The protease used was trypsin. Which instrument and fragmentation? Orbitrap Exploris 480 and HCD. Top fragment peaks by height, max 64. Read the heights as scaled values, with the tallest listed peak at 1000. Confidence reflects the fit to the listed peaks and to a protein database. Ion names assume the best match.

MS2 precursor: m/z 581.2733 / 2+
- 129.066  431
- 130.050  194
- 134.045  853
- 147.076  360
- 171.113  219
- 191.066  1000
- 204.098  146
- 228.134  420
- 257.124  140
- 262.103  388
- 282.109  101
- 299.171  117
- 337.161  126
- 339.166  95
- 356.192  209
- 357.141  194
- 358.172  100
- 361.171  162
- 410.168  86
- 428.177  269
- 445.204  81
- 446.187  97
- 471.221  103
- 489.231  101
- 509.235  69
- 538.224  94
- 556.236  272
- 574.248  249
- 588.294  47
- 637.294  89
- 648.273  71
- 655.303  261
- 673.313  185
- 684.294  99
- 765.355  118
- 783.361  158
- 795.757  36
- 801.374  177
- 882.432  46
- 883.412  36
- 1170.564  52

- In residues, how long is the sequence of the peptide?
  12 amino acid residues.

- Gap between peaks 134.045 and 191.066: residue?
  The observed gap, 57.021, agrees with the residue mass of glycine (G), 57.021.

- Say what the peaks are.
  {"y1 +D": 134.045, "y2 +G": 191.066, "y3 +A": 262.103, "y4 +V": 361.171, "y5 +Q": 489.231, "y6 +V": 588.294, "b5": 446.187, "b6 +Q": 574.248, "b7 +V": 673.313, "b8 +Q": 801.374, "y5-H2O": 471.221, "b4-H2O": 357.141, "b5-H2O": 428.177, "b6-H2O": 556.236, "b7-H2O": 655.303, "b8-H2O": 783.361, "b9-H2O": 882.432, "b9-NH3": 883.412, "GA internal": 129.066, "VA internal": 171.113, "QV internal": 228.134, "GAQ internal": 257.124, "AQV internal": 299.171, "QVQ internal": 356.192, "TGAQ internal": 358.172}

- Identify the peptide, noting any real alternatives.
    ESTGAQVQVAGD (very high, 99%)

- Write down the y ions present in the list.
  y1, y2, y3, y4, y5 and y6.

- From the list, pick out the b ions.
  b5, b6, b7 and b8.

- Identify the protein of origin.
  Poly(rC)-binding protein 1 (PCBP1, Q15365), residues 125 to 136 (other genes whose proteins hold it: 2).